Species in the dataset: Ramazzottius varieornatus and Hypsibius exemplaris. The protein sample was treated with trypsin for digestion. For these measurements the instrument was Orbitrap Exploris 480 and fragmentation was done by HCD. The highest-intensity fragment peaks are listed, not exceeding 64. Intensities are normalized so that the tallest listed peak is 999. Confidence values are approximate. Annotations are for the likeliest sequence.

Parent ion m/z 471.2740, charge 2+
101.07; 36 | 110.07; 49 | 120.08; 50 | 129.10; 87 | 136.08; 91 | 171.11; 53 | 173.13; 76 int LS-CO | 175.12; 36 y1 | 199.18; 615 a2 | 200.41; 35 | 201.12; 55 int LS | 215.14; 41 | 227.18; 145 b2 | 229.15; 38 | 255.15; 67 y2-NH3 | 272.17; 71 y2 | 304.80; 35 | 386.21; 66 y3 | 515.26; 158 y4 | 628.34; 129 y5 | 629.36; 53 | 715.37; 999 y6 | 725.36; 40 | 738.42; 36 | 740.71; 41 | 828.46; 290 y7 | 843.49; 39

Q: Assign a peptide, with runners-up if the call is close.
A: ILSLENPR
Probability correct: 0.99

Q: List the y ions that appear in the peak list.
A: y1, y2, y3, y4, y5, y6 and y7.

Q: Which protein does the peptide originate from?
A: Uncharacterized protein (RvY_01083-1, A0A1D1UF25, Ramazzottius varieornatus), residues 51 to 58.

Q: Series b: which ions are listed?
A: b2.

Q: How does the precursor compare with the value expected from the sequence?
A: By calculation the m/z is 471.2744, which means an error of -0.8 ppm.